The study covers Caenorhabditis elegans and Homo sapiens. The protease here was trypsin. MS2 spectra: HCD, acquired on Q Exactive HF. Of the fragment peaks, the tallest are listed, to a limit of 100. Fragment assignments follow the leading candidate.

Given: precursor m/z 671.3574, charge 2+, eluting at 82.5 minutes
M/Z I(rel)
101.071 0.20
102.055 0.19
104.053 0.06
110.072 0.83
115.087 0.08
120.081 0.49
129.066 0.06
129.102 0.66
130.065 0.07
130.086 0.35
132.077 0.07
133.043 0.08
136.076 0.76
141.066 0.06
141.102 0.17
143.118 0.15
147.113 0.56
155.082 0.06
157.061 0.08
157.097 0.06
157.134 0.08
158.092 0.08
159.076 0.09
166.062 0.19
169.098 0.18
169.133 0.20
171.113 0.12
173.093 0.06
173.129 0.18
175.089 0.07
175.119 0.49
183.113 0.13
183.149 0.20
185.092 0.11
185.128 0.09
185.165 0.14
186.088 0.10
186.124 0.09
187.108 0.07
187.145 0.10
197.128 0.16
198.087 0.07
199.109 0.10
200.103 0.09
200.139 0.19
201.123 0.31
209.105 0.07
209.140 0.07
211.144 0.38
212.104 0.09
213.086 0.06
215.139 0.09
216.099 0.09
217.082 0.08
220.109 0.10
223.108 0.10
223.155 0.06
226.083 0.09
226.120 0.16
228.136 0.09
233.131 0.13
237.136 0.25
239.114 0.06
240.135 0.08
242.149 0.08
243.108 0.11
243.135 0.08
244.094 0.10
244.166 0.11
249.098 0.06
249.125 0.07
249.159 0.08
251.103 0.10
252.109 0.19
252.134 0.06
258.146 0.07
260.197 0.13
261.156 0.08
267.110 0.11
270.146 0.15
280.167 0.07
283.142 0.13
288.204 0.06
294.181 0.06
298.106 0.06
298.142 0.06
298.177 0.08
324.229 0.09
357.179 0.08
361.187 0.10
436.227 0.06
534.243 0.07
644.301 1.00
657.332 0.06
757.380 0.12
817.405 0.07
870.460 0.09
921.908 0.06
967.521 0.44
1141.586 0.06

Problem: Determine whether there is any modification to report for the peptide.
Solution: The answer is no.

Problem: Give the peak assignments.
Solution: 175.119 -> y1 +R; 361.187 -> y3 +AD; 644.301 -> y6 +PGE; 757.380 -> y7 +I; 967.521 -> y9 +PL; 1141.586 -> y11 +SS; 201.123 -> b2 +LS; 158.092 -> y1-NH3; 183.113 -> b2-H2O; 270.146 -> b3-H2O; 357.179 -> b4-H2O; 173.129 -> a2; 280.167 -> SPL-H2O internal; 298.177 -> SPL internal; 324.229 -> PLI internal; 102.055 -> imm E

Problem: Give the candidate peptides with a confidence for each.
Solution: LSSSPLIPGEADR [99%]

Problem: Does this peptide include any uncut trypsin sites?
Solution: Zero.

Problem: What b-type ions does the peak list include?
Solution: b2.

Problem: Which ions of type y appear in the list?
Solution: y1, y3, y6, y7, y9 and y11.